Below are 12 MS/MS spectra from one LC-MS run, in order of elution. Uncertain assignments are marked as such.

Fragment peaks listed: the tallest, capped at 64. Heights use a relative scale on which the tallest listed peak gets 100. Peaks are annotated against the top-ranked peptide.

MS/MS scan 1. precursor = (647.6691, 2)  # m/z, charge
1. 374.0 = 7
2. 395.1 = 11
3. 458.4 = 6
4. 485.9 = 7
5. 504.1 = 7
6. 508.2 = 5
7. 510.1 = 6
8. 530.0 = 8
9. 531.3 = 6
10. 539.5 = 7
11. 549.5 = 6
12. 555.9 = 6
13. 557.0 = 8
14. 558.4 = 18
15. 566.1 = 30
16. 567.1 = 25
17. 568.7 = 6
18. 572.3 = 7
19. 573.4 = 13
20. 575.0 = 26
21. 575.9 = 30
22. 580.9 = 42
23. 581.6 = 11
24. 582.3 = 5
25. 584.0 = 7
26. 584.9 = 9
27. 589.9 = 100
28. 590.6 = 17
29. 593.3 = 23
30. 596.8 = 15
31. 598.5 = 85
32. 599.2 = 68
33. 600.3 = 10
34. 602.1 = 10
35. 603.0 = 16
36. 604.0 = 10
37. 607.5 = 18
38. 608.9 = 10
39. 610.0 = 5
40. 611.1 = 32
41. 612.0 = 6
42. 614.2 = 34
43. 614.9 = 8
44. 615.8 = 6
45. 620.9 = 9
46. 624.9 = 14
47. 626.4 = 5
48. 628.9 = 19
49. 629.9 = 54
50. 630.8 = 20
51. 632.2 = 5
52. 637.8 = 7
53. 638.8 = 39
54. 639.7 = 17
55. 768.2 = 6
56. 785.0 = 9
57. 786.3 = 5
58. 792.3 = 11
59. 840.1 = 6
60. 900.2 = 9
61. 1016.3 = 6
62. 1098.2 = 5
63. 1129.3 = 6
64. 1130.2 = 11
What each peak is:
395.1,y3+
510.1,y4+
624.9,y5+
792.3,y6+
374.0,b3+
900.2,b7+
1129.3,b9+
572.3,b5-H3PO4+
598.5,precursor-H3PO4++
638.8,precursor-H2O++
Best hit: EEDES(+79.97)DDDNM(+15.99)
How sure: secure, 99%

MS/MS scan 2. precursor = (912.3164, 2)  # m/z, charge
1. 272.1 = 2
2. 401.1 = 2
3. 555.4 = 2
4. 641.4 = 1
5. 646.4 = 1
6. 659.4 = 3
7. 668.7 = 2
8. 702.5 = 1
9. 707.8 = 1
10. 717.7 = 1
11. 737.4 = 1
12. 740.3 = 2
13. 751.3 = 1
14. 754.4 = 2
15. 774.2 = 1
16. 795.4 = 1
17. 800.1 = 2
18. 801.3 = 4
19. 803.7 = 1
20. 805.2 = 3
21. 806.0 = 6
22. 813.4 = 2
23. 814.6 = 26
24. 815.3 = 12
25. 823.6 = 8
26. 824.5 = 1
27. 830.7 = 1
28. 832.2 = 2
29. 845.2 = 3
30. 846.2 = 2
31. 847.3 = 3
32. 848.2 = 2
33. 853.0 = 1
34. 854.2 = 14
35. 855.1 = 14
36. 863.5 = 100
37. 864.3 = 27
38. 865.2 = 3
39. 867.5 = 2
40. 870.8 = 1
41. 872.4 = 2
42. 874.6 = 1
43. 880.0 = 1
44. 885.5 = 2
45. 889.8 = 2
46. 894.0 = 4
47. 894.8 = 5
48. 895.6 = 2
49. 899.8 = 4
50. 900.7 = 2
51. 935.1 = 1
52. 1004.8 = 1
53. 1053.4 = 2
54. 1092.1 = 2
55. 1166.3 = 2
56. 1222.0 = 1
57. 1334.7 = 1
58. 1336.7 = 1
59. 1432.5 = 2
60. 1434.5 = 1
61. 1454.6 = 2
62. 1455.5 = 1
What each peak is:
401.1,y3+
659.4,y5+
1432.5,y11+
754.4,b6+
885.5,y7-H2O+
1334.7,y11-H3PO4+
863.5,precursor-H3PO4++
Best hit: HSS(+79.97)PHQS(+79.97)EDEEEPR
How sure: probable, 95%

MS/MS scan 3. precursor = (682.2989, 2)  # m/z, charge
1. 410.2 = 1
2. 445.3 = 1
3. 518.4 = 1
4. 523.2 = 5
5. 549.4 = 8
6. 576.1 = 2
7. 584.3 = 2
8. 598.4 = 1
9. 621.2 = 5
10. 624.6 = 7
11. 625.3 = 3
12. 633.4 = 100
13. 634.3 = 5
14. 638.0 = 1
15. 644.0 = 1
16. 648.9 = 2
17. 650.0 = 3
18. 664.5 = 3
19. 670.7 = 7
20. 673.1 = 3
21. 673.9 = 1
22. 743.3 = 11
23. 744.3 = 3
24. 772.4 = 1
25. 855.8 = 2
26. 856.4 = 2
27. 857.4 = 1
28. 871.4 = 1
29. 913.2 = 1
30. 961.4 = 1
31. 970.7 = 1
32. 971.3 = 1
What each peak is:
743.3,y6+
549.4,y9++
621.2,b5+
523.2,b5-H3PO4+
633.4,precursor-H3PO4++
744.3,y6+ isotope
Best hit: VS(+79.97)PEQPQDQQK
How sure: secure, 99%

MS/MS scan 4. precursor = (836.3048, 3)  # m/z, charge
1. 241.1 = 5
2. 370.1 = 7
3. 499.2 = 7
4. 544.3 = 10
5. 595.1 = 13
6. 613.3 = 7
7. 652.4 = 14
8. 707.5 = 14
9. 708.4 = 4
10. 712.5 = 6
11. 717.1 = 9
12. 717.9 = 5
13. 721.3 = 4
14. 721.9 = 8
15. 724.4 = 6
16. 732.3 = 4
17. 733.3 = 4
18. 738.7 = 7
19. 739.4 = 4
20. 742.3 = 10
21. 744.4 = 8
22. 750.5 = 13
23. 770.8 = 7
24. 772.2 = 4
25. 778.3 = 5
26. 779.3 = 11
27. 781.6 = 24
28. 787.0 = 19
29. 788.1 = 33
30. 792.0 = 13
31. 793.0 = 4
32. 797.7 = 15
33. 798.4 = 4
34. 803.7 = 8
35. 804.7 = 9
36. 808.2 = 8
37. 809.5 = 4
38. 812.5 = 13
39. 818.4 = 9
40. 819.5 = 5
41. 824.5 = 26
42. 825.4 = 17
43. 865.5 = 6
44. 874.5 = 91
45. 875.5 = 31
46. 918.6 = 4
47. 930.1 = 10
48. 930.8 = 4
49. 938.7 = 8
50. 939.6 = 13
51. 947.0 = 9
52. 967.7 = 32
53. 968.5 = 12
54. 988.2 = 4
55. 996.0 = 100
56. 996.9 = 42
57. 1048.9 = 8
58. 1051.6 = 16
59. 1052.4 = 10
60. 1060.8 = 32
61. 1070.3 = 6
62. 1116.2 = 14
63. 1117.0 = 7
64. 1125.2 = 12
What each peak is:
595.1,y9++
652.4,y10++
717.1,y11++
781.6,y12++
874.5,y14++
967.7,y16++
996.0,y17++
1060.8,y18++
707.5,y18+++
1125.2,y19++
733.3,y6-NH3+
930.1,y15-H2O++
918.6,y16-H3PO4++
947.0,y17-H3PO4++
241.1,b2-H2O+
370.1,b3-H2O+
499.2,b4-H2O+
613.3,b6-H2O+
750.5,y6+ or y19+++
938.7,y15++ or b17-H3PO4++
Best hit: EEEEGGEGEEEDT(+79.97)KESEEEEK
How sure: uncertain, 50%
Lower-ranked matches: EEEEGGEGEEEDTKES(+79.97)EEEEK, uncertain, 45%

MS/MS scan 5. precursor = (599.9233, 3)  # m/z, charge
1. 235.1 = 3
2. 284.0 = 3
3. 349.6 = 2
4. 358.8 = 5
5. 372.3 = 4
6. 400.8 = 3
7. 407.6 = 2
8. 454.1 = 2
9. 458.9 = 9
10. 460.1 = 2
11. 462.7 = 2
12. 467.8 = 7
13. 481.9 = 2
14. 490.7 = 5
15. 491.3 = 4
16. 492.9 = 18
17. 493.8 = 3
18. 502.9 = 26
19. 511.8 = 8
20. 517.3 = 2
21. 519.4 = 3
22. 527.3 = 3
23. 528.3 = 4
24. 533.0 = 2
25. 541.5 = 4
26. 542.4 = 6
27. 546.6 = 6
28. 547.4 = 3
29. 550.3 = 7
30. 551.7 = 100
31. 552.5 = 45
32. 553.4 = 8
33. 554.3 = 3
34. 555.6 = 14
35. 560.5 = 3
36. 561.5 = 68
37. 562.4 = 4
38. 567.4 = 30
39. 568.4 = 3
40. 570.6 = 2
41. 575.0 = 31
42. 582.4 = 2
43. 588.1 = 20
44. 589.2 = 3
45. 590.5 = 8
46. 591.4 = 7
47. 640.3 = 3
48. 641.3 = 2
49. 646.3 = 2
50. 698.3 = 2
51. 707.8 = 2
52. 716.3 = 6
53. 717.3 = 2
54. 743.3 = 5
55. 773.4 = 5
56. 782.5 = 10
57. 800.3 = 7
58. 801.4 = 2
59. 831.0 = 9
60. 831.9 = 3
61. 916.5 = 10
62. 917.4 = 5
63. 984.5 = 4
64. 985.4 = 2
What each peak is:
646.3,y6+
743.3,y7+
800.3,y8+
400.8,y8++
984.5,y10+
492.9,y10++
782.5,y15++
831.0,y16++
235.1,b2+
716.3,b7-H3PO4+
358.8,b7-H3PO4++
567.4,precursor-H3PO4+++
717.3,b7-H3PO4+ isotope
801.4,y8+ isotope
985.4,y10+ isotope
Best hit: HPSHSTS(+79.97)PSGPGDEVAR
How sure: favoured, 65%
Lower-ranked matches: HPSHS(+79.97)TSPSGPGDEVAR, outside chance, 15%; HPS(+79.97)HSTSPSGPGDEVAR, outside chance, 10%; HPSHST(+79.97)SPSGPGDEVAR, outside chance, 5%

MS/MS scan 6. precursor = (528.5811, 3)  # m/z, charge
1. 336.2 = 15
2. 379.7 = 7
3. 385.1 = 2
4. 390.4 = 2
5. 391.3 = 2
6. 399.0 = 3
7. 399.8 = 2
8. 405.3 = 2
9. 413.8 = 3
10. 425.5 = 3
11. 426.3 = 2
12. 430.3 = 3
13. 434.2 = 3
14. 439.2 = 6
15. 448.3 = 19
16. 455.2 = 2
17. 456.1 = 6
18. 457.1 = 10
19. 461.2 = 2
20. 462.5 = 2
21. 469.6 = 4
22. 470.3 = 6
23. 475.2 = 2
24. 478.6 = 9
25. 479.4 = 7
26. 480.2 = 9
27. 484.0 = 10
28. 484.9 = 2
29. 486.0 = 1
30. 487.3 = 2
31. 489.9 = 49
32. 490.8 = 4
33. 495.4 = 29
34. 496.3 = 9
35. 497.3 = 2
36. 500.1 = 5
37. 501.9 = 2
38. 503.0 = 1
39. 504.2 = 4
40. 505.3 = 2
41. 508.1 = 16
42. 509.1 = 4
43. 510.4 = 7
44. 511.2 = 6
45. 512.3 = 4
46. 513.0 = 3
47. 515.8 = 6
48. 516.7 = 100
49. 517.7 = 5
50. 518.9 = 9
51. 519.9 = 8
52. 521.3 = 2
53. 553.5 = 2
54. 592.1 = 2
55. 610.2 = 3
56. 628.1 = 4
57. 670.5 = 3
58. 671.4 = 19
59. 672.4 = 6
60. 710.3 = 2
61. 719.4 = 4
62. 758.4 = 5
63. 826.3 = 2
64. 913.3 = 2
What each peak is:
671.4,y6+
336.2,y6++
758.4,y7+
379.7,y7++
430.3,y8++
478.6,y9++
628.1,b6+
826.3,b8+
413.8,b8++
913.3,b9+
448.3,b9-H2O++
670.5,b14-H3PO4++
457.1,b9++ or b10-H3PO4++
672.4,y6+ isotope
Best hit: KSSTGS(+79.97)PTSPINAEK
How sure: uncertain, 45%
Lower-ranked matches: KS(+79.97)STGSPTSPINAEK, outside chance, 20%; KSS(+79.97)TGSPTSPINAEK, outside chance, 15%; KSST(+79.97)GSPTSPINAEK, outside chance, 15%

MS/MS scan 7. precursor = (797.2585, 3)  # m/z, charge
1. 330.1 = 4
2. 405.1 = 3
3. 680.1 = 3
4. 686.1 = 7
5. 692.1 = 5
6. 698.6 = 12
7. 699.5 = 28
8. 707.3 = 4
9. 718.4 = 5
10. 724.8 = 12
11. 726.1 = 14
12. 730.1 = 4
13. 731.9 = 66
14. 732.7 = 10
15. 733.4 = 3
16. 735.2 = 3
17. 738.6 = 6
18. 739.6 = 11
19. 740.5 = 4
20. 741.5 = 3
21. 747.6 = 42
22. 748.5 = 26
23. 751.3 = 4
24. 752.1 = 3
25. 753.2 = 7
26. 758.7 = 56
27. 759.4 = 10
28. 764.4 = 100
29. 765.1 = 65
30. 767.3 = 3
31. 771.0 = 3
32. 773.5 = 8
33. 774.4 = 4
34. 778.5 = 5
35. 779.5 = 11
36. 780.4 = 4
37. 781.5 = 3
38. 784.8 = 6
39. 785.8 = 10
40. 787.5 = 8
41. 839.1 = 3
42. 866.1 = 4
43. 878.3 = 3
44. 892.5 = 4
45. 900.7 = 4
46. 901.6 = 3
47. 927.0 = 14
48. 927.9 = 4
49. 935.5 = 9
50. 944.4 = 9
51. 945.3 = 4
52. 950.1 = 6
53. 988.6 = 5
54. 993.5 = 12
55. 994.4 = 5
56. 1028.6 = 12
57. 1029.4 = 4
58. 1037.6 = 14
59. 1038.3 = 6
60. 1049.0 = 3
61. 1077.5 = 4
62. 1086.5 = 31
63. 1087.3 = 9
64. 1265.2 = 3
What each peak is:
751.3,y12++
950.1,y15++
993.5,y16++
1086.5,y18++
724.8,y18+++
773.5,y19+++
405.1,b4+
900.7,y15-H3PO4++
944.4,y16-H3PO4++
1037.6,y18-H3PO4++
878.3,b9-H3PO4+
764.4,precursor-H3PO4+++
Best hit: AFGESS(+79.97)TESDEDEEEGC(+57.02)S(+79.97)HK
How sure: uncertain, 60%
Lower-ranked matches: AFGES(+79.97)STESDEDEEEGC(+57.02)S(+79.97)HK, outside chance, 10%; AFGESST(+79.97)ESDEDEEEGC(+57.02)S(+79.97)HK, outside chance, 5%; something else, outside chance, 25%

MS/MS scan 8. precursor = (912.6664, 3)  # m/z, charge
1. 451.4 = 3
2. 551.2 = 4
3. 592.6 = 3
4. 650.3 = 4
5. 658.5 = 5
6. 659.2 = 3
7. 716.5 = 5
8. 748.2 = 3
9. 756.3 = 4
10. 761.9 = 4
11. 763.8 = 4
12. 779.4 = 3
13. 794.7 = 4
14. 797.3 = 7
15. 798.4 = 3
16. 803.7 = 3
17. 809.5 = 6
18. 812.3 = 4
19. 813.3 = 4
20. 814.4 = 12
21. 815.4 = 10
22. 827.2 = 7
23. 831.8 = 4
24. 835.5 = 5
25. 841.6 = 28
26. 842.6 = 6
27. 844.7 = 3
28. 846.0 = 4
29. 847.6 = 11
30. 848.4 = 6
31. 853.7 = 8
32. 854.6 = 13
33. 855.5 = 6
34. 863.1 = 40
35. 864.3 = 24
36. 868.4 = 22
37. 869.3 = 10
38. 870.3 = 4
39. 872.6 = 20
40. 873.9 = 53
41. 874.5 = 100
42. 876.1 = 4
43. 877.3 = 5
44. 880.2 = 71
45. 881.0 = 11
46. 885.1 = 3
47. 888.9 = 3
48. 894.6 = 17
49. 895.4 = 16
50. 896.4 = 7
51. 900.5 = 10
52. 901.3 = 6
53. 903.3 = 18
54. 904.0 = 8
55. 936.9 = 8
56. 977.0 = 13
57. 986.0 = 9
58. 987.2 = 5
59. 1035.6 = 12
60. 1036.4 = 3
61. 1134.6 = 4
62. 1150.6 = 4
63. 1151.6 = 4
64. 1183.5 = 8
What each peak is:
716.5,y13++
809.5,y15++
986.0,y18++
872.6,y17-H3PO4++
936.9,y18-H3PO4++
977.0,y18-H2O++
1134.6,y21-H3PO4++
797.3,b7-H3PO4+
877.3,b7-H2O+
1035.6,y19++ or b18-H2O++
1183.5,y21++ or y11-H2O+
880.2,precursor-H3PO4+++
798.4,b7-H3PO4+ isotope
Best hit: EQLS(+79.97)EVEGS(+79.97)GEDDQGDDHSESAQK
How sure: favoured, 75%
Lower-ranked matches: EQLS(+79.97)EVEGSGEDDQGDDHSES(+79.97)AQK, outside chance, 5%; EQLS(+79.97)EVEGSGEDDQGDDHS(+79.97)ESAQK, outside chance, 5%

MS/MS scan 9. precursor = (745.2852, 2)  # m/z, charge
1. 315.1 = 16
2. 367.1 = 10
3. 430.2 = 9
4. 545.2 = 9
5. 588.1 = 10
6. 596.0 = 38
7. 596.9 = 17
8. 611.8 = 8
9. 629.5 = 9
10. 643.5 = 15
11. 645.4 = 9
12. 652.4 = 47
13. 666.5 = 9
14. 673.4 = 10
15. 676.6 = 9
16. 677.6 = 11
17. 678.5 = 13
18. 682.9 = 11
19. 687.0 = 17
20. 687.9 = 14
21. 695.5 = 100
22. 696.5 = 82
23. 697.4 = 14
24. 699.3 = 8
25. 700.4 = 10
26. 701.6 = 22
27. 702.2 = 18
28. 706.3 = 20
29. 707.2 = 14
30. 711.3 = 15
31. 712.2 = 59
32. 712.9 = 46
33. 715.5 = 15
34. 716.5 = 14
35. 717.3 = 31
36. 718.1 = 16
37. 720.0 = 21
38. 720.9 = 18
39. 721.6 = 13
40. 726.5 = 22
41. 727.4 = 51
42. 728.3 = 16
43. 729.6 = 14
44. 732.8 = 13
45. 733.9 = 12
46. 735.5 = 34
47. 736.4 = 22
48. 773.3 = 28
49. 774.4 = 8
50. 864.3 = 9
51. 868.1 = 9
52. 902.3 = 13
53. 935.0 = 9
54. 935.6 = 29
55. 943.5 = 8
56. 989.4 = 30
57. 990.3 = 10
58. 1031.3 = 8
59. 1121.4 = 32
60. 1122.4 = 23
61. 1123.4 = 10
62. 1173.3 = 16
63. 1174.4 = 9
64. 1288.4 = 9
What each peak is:
702.2,y5+
773.3,y6+
902.3,y7+
989.4,y8+
652.4,y10++
588.1,b5+
717.3,b6+
1031.3,b9+
699.3,b6-H2O+
718.1,b6+ isotope
774.4,y6+ isotope
990.3,y8+ isotope
Best hit: GEWQSEAQDT(+79.97)MK
How sure: secure, 99%

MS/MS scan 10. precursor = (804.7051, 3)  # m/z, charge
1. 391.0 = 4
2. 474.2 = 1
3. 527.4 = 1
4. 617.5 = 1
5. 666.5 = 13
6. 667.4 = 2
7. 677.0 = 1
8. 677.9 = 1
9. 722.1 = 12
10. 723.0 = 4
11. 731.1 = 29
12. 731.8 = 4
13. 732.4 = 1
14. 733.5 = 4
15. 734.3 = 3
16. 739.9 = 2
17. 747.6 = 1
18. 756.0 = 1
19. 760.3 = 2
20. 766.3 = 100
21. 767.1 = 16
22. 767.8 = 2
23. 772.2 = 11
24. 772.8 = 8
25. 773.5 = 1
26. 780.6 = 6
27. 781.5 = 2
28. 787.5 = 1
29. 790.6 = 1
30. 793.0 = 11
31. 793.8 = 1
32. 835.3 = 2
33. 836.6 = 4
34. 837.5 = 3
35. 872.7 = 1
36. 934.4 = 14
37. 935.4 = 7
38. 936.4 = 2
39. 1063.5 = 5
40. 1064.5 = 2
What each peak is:
391.0,y7++
731.1,y13++
733.5,b13++
731.8,y14-H3PO4++
1063.5,b9-H2O+
666.5,y12++ or y6-NH3+
722.1,y13-H2O++ or b6-H2O+
934.4,b8-H2O+ or b16-H2O++
772.2,precursor-H3PO4+++
1064.5,b9-H2O+ isotope
Best hit: ESS(+79.97)REALVEPASES(+79.97)PRPALAR
How sure: uncertain, 45%
Lower-ranked matches: ES(+79.97)SREALVEPASES(+79.97)PRPALAR, uncertain, 40%; something else, outside chance, 15%

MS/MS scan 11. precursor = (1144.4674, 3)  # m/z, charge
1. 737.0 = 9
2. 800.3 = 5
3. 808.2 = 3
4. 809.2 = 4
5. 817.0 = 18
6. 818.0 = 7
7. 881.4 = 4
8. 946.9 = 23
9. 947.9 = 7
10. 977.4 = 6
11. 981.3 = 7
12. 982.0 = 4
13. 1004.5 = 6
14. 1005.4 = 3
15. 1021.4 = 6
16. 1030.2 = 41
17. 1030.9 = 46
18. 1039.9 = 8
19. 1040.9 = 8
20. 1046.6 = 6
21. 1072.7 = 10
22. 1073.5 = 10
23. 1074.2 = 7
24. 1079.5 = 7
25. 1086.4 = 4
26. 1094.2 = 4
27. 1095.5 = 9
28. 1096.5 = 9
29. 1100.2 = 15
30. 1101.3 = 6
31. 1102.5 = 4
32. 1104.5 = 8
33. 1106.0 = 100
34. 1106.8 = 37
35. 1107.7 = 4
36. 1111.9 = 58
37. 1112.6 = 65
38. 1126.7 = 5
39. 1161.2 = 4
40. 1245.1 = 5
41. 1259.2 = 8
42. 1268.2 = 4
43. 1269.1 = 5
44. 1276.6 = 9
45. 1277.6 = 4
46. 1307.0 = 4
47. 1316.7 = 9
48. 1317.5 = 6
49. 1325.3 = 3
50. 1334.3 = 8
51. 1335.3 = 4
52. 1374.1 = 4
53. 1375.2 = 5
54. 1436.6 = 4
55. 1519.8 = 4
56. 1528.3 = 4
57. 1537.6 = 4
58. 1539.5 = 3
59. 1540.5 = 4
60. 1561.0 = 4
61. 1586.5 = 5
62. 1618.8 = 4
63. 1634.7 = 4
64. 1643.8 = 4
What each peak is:
977.4,y9+
817.0,y14++
881.4,y15++
946.9,y16++
1004.5,y17++
1104.5,y19++
1161.2,y20++
1316.7,y23++
1374.1,y24++
800.3,b7+
1539.5,b14+
1276.6,b22++
1030.9,y18-H2O++
1095.5,y19-H2O++
737.0,y13++ or y19+++
1111.9,precursor-H3PO4+++
1540.5,b14+ isotope
Best hit: VPTEEEDGS(+79.97)SLEADMEC(+57.02)PNQRPTESSDVDK
How sure: uncertain, 45%
Lower-ranked matches: VPTEEEDGSS(+79.97)LEADMEC(+57.02)PNQRPTESSDVDK, outside chance, 35%; VPT(+79.97)EEEDGSSLEADMEC(+57.02)PNQRPTESSDVDK, outside chance, 10%

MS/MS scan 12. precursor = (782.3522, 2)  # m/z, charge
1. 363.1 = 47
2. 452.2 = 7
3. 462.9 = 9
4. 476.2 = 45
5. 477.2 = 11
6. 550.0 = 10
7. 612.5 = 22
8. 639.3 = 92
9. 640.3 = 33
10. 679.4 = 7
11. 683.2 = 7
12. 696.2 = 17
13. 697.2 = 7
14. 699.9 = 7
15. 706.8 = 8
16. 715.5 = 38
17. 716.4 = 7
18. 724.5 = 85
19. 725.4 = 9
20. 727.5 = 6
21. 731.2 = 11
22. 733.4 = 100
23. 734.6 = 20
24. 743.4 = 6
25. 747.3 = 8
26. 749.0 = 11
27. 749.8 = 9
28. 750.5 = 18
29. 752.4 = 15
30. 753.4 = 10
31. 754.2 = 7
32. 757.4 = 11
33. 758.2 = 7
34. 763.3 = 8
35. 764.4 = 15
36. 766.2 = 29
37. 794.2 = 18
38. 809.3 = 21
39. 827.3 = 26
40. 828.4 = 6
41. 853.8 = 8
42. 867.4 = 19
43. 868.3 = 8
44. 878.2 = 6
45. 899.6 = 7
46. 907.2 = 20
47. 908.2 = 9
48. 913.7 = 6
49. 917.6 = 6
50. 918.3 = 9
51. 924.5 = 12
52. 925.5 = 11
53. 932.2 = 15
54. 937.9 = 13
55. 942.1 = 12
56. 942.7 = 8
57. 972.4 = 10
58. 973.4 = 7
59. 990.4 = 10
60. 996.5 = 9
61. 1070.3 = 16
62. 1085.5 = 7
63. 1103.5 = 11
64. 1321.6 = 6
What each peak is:
363.1,y3+
476.2,y4+
639.3,y5+
752.4,y6+
867.4,y7+
996.5,y8+
1321.6,y11+
697.2,b6+
612.5,y11-H3PO4++
794.2,b7-H2O+
827.3,b8-H3PO4+
990.4,b9-H3PO4+
1070.3,b9-H2O+
1103.5,b10-H3PO4+
733.4,precursor-H3PO4++
477.2,y4+ isotope
640.3,y5+ isotope
828.4,b8-H3PO4+ isotope
868.3,y7+ isotope
Best hit: ELGS(+79.97)TEDIYITSR
How sure: favoured, 80%
Lower-ranked matches: ELGST(+79.97)EDIYITSR, outside chance, 15%

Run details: Sample organism: Mus musculus. Global hippocampal phosphoproteome profiling of the 5XFAD familial Alzheimer's disease mouse model versus wild-type mice across three ages (three, six and nine months) with equal numbers of males and females. These runs belong to the nine-month time point. Hippocampus lysed in 2% SDS with protease/phosphatase inhibitors, FASP digestion with LysC/trypsin, C18 desalting, TiO2 phosphopeptide enrichment; 300 ng injected, randomized; NanoAcquity UPLC with Orbitrap Elite LC-MS/MS. Recorded for this sample: material: hippocampus; time: 9 months of age; extract: TiO2-enriched phosphopeptides. Enzyme: trypsin. Instrument = LTQ Orbitrap Elite; fragmentation = CID. Fragment masses are of low resolution, good to about 0.5 m/z.